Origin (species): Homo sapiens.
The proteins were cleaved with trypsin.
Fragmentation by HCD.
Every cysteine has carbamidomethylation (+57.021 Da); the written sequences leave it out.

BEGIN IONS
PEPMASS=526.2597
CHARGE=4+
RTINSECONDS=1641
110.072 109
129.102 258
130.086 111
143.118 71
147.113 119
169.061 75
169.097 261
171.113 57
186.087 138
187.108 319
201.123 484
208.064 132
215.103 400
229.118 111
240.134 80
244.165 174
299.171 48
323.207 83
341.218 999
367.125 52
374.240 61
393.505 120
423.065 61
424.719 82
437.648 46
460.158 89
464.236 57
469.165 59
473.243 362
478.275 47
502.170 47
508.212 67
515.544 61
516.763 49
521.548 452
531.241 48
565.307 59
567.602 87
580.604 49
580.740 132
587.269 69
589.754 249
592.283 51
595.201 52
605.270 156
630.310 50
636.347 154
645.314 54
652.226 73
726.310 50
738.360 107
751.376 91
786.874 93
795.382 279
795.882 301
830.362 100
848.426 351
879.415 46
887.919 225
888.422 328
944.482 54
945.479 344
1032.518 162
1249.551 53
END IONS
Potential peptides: {"VDLGQNGEEKSPPN[Deamidated]ASHPPK": 0.99}
Elemental formula: C89H140N26O33; Precursor error: +1.0 ppm; Share of listed intensity explained: 71%; Bonds covered: 14 of 19; Source protein: CapZ-interacting protein (RCSD1, Q6JBY9); Position in protein: 58-77; Protein's organism: Homo sapiens; Neutral mass: 2101.010 Da; Order not fixed by the main ion series: V1-D2, G4-Q5, G7-K10
Ion assignments:
- 110.072: imm(H)
- 129.102: y1-H2O
- 130.086: y1-NH3
- 147.113: y1
- 171.113: y3++
- 186.087: internal GQ
- 187.108: a2
- 201.123: internal DL-CO
- 215.103: b2
- 229.118: internal DL
- 244.165: y2
- 299.171: internal LGQ
- 323.207: y3-H2O
- 341.218: y3
- 424.719: y8++
- 464.236: y9-H2O++
- 473.243: y9++
- 478.275: y4
- 508.212: internal PN[Deamidated]ASH
- 516.763: y10++
- 565.307: y5
- 592.283: y17+++
- 605.270: internal PPN[Deamidated]ASH
- 636.347: y6
- 738.360: y14++
- 751.376: y7
- 786.874: y15-NH3++
- 795.382: y15++
- 795.882: y15++ M+1
- 848.426: y8
- 879.415: y17-NH3++
- 887.919: y17++
- 888.422: y17++ M+1
- 945.479: y9
- 1032.518: y10